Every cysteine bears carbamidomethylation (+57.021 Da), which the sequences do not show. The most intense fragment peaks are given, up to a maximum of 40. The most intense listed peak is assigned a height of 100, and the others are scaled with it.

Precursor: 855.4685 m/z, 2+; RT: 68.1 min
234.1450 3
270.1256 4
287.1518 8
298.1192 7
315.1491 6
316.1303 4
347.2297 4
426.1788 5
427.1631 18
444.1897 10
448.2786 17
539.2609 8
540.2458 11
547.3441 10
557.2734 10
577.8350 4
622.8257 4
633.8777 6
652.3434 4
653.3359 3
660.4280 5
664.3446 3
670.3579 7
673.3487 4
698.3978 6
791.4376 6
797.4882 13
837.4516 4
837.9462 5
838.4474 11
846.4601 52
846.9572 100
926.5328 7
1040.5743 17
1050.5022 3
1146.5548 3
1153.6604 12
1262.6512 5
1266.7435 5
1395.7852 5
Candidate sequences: {"QWELLNEHIVTLSK": "99%"}
Calculated mass: 1708.9148 Da
Error: +4.5 ppm
Backbone bonds with an ion: 12 of 13
Residues whose order the peaks leave open: S13-K14
Fragment annotation:
y2+: 234.1450
a2+: 287.1518
b2-NH3+: 298.1192
b2+: 315.1491
internal WE: 316.1303
y3+: 347.2297
b3-H2O+: 426.1788
b3-NH3+: 427.1631
b3+: 444.1897
y4+: 448.2786
b4-H2O+: 539.2609
b4-NH3+: 540.2458
y5+: 547.3441
b4+: 557.2734
b10-H2O++: 622.8257
y11++: 633.8777
b5-H2O+: 652.3434
b5-NH3+: 653.3359
y6+: 660.4280
b5+: 670.3579
b11-H2O++: 673.3487
y12++: 698.3978
y13++: 791.4376
y7+: 797.4882
precursor-H2O++: 846.4601
precursor-NH3++: 846.9572
y8+: 926.5328
y9+: 1040.5743
b8+: 1050.5022
b9-NH3+: 1146.5548
y10+: 1153.6604
b10+: 1262.6512
y11+: 1266.7435
y12+: 1395.7852

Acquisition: Sample: Adineta vaga. The sample: material: whole animal soluble protein extract. Cleaved with trypsin. The data come from timsTOF Pro.